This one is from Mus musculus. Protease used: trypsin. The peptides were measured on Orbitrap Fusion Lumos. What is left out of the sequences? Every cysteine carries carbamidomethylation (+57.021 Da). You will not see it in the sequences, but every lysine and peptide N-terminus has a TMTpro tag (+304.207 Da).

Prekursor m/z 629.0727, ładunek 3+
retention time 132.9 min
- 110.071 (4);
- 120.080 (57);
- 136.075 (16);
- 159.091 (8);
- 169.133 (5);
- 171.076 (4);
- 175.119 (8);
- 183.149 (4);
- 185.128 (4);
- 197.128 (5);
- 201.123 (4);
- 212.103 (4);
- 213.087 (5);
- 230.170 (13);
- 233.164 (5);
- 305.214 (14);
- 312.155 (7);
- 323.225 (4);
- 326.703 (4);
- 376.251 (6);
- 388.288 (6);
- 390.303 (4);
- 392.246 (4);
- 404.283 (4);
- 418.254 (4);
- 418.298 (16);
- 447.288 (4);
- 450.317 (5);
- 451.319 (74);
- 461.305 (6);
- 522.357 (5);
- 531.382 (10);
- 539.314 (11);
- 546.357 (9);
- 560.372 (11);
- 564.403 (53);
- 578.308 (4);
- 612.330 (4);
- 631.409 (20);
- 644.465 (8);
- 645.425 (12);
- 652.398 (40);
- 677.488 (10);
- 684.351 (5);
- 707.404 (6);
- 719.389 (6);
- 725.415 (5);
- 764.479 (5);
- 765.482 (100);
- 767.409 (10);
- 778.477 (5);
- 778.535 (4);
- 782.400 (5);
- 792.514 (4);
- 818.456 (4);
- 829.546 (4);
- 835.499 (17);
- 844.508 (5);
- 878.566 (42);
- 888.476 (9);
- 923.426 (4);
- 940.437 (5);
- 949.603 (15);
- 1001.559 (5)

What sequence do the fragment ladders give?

The precursor appears at m/z 629.0727 with charge 3+; its neutral mass is 1884.196 Da.

y series read C-terminus first; origin at water plus a proton (19.018):
y1 451.319: +432.301 = K(+304.21)
y2 564.403: +113.084 = L/I
y3 677.488: +113.085 = L/I
y4 778.535: +101.047 = T
MH+ minus the last y ion: 1106.67 = an unassigned stretch

Starting from a proton (1.007), the b series reads from the N-terminus:
b1 392.246: +391.239 = S with the terminal +304.21
b2 539.314: +147.068 = F
b3 652.398: +113.084 = L/I
b4 765.482: +113.084 = L/I
b5 878.566: +113.084 = L/I
b6 949.603: +71.037 = A

b 949.603 plus y 778.535 differs from the neutral mass plus two protons by 158.07 = maybe A + S, or G + T; order not shown

Together the steps give SFLLLA<gap 158.07>TLLK, with each open stretch written as its mass. I and L are not distinguished.

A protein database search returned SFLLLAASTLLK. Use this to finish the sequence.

- AS: calculated 158.069, observed 158.07
Peptide mass: 1884.195 Da (calculated).

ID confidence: confident
Peak identities: 120.080 immonium F | 185.128 int(LA) | 305.214 intact tag | 392.246 b1 | 451.319 y1 | 539.314 b2 | 564.403 y2 | 652.398 b3 | 677.488 y3 | 765.482 b4 | 778.535 y4 | 878.566 b5 | 949.603 b6
Further peaks fit a co-eluting peptide: AALAFGFLDLLK/3 at m/z 629.72, with 447.288 b2 | 560.372 b3 | 631.409 b4 | 778.477 b5 | 792.514 y4 | 835.499 b6